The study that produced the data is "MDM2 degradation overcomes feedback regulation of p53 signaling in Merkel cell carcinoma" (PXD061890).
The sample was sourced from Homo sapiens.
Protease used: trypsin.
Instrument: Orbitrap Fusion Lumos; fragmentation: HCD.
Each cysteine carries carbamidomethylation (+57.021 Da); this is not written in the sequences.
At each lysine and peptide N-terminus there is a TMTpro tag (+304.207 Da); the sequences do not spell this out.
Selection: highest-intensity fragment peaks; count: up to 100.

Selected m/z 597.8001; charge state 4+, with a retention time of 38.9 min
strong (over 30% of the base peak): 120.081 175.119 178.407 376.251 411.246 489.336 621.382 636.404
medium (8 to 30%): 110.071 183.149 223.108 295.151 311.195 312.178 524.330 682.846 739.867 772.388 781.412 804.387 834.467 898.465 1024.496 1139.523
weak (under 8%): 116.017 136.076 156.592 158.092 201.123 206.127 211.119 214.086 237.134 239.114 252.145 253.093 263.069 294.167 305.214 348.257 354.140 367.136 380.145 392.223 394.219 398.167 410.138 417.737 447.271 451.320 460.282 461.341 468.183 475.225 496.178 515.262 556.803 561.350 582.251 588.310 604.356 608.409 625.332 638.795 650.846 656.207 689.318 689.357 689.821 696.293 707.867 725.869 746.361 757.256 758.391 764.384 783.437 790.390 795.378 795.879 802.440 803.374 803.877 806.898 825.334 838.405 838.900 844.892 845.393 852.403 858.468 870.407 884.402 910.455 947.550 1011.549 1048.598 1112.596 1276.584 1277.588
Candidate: ALFM[+15.9949]DITHDNECPIVHR
Match confidence: 99%
Modifications: oxidation on M4; Formula: C97[13C]7H163N27[15N]2O31S2; Calculated mass: 2387.1687 Da; Mass error: +1.1 ppm; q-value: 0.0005; Peptide ends: one end was not made by the enzyme; Residues whose order the peaks leave open: none
Marked peaks: 110.07: imm H; 120.08: imm F; 156.59: y2 2+; 158.09: y1-NH3; 175.12: y1; 206.13: y3 2+; 211.12: internal TH-CO; 237.13: internal VH; 239.11: internal TH; 253.09: internal HD; 263.07: internal M[+15.9949]D; 294.17: y2-H2O; 295.15: y2-NH3; 305.21: cleaved tag; 311.20: y5 2+; 312.18: y2; 348.26: a1; 354.14: internal THD; 367.14: internal HDN; 376.25: b1; 394.22: y3-NH3; 410.14: internal FM[+15.9949]D; 411.25: y3; 447.27: internal PIVH; 461.34: a2; 468.18: internal THDN; 489.34: b2; 496.18: internal HDNE; 524.33: y4; 604.36: y5-NH3; 608.41: a3; 621.38: y5; 625.33: b8 2+; 636.40: b3; 638.80: y10 2+; 682.85: b9 2+; 689.32: y11 2+; 689.82: y11 2+ isotope; 739.87: b10 2+; 764.38: y6-NH3; 781.41: y6; 783.44: b4; 795.38: b11-H2O 2+; 795.88: b11-NH3 2+; 803.37: y13 2+; 803.88: y13 2+ isotope; 804.39: b11 2+; 834.47: b5-CH4SO; 884.40: b12 2+; 898.47: b5; 910.46: y7; 947.55: b6-CH4SO; 1011.55: b6; 1024.50: y8; 1048.60: b7-CH4SO; 1112.60: b7; 1139.52: y9; 1276.58: y10; 1277.59: y10 isotope